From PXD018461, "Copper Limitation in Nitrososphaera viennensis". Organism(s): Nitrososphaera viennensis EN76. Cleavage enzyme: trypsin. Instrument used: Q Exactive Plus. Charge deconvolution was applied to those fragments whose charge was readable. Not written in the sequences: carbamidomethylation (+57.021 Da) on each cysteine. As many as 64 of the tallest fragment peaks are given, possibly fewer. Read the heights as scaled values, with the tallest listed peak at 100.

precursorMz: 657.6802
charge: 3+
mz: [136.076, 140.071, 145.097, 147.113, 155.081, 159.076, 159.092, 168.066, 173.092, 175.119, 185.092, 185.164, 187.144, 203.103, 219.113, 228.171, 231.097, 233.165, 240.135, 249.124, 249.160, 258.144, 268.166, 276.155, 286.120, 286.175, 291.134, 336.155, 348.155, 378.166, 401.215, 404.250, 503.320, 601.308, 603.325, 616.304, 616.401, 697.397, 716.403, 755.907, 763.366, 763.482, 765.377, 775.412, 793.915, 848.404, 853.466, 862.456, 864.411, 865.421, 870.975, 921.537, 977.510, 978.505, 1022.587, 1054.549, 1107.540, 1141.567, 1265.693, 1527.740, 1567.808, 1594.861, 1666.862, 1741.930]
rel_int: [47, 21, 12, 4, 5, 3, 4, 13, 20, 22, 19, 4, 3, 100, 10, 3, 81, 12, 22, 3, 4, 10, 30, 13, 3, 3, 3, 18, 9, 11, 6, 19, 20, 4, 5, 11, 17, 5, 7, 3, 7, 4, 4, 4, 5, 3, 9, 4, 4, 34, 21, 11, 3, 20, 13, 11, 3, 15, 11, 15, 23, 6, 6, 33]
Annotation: y1 (147.113); y2 (276.155); y3 (404.250); y4 (503.320); y5 (616.401); y6 (763.482); y8 (921.537); y9 (1022.587); y11 (1265.693); y12^2+ (697.397); y15^2+ (870.975); b2 (231.097); b3 (378.166); b7 (763.366); b14 (1567.808); y2-18 (258.144); y15-17^2+ (862.456); a2 (203.103); TG internal (159.076); FA internal (219.113); VK internal (228.171); TF internal (249.124); EFA internal (348.155); immonium W (159.092)
Assignment: TEFAEKGWTGTFLVKEK [99%]
Formula: C92H139N21O27; Calculated monoisotopic mass: 1970.0149 Da; Matched intensity: 46%; Bonds covered: 13 of 16; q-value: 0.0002; Organism: Nitrososphaera viennensis; Order not fixed by the main ion series: T1-E2, A4-E5, G10-T11